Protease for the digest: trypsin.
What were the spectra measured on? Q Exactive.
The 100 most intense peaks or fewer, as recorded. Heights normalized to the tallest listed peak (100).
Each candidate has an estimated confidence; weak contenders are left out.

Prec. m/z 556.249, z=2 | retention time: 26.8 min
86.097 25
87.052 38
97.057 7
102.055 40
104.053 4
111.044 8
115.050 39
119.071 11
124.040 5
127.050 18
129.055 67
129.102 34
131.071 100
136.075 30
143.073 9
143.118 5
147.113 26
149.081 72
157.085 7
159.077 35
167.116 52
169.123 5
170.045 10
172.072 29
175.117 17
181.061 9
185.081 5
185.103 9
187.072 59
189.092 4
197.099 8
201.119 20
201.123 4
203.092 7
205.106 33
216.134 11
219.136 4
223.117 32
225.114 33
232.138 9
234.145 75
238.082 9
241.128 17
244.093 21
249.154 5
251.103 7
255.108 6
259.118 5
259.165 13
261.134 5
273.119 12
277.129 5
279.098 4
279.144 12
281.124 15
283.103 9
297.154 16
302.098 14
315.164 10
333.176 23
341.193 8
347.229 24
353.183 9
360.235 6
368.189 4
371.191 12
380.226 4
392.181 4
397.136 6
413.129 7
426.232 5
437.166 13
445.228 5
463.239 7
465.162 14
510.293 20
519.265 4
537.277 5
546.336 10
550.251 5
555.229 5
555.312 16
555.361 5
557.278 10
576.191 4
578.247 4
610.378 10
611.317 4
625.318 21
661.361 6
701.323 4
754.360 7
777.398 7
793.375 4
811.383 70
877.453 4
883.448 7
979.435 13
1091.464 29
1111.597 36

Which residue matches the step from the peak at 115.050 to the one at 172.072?
A difference of 57.022 is observed; it matches glycine (G), residue mass 57.021.

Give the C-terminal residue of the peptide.
Residue: lysine (K).

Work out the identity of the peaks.
86.097 immonium L/I | 102.055 immonium E | 115.050 b(2)+ | 129.102 y(1)-H2O+ | 136.075 immonium Y | 147.113 y(1)+ | 172.072 b(3)+ | 216.134 y(2)-H2O+ | 234.145 y(2)+ | 244.093 internal GGE | 283.103 b(4)-H2O+ | 302.098 internal GED | 347.229 y(3)+ | 392.181 internal DYI | 465.162 internal GEDY | 510.293 y(4)+ | 625.318 y(5)+ | 754.360 y(6)+ | 793.375 y(7)-H2O+ | 811.383 y(7)+ | 979.435 y(9)-H2O+

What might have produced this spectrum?
GGGEGEDYISK 99%

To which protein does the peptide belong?
AAA+ ATPase domain-containing protein (LOC112275073, A0A2K1IMR7, Physcomitrium patens), residues 69 to 79.

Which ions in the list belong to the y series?
y1, y2, y3, y4, y5, y6 and y7.

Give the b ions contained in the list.
b2 and b3.

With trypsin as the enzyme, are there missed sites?
Count: 0.